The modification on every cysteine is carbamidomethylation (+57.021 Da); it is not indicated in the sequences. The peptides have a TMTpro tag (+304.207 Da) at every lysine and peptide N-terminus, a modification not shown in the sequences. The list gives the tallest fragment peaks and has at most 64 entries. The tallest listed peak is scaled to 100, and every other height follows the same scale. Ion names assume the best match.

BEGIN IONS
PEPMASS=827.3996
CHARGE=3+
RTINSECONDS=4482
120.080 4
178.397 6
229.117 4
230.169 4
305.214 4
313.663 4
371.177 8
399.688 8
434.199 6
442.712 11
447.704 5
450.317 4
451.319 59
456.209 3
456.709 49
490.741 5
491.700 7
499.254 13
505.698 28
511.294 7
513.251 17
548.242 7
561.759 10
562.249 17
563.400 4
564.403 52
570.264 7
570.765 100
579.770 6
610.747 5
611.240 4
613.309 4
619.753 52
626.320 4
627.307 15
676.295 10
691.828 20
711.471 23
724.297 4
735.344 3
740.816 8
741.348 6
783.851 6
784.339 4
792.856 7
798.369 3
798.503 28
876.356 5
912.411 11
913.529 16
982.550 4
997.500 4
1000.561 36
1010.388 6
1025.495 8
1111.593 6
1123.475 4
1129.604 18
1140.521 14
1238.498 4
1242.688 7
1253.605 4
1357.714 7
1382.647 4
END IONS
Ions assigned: 451.32: y1 +K; 564.40: y2 +L; 711.47: y3 +F; 798.50: y4 +S; 913.53: y5 +D; 1000.56: y6 +S; 1129.60: y7 +E; 1242.69: y8 +L; 1357.71: y9 +D; 724.30: b3 +S[+79.9663]HD; 1010.39: b6 +DGN; 505.70: b6^2+; 1123.48: b7 +I; 1238.50: b8 +D; 619.75: b8^2+; 676.30: b9^2+ +L; 740.82: b10^2+ +E; 784.34: b11^2+ +S; 982.55: y6-H2O; 1111.59: y7-H2O; 511.29: b2-H3PO4; 626.32: b3-H3PO4; 313.66: b3-H3PO4^2+; 741.35: b4-H3PO4; 371.18: b4-H3PO4^2+; 798.37: b5-H3PO4; 399.69: b5-H3PO4^2+; 912.41: b6-H3PO4; 456.71: b6-H3PO4^2+; 1025.50: b7-H3PO4; 513.25: b7-H3PO4^2+; 1140.52: b8-H3PO4; 570.77: b8-H3PO4^2+; 610.75: b8-H2O^2+; 611.24: b8-NH3^2+; 1253.61: b9-H3PO4; 627.31: b9-H3PO4^2+; 1382.65: b10-H3PO4; 691.83: b10-H3PO4^2+; 735.34: b11-H3PO4^2+; 792.86: b12-H3PO4^2+; 876.36: b13-H2O^2+; 229.12: ID internal; 120.08: immonium F; 305.21: cleaved tag
Sequence: S[+79.9663]HDDGNIDLESDSFLK
Estimated confidence: 99%
Calculated monoisotopic mass: 2479.1765 Da | Protein match: Protein SON (SON, P18583) | Location: 142-157 | Measured neutral mass: 2479.177 Da | Residues whose order the peaks leave open: S1-D3, D4-N6

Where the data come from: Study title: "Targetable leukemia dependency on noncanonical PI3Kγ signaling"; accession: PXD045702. The material is from Homo sapiens. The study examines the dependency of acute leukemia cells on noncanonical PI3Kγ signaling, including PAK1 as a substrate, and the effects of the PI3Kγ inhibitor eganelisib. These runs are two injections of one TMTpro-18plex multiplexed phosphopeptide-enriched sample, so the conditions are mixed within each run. Experimental condition: extract: phosphopeptide enrichment (Fe-NTA). Peptides were produced with trypsin as the protease. Spectra were recorded on Orbitrap Fusion Lumos using HCD fragmentation.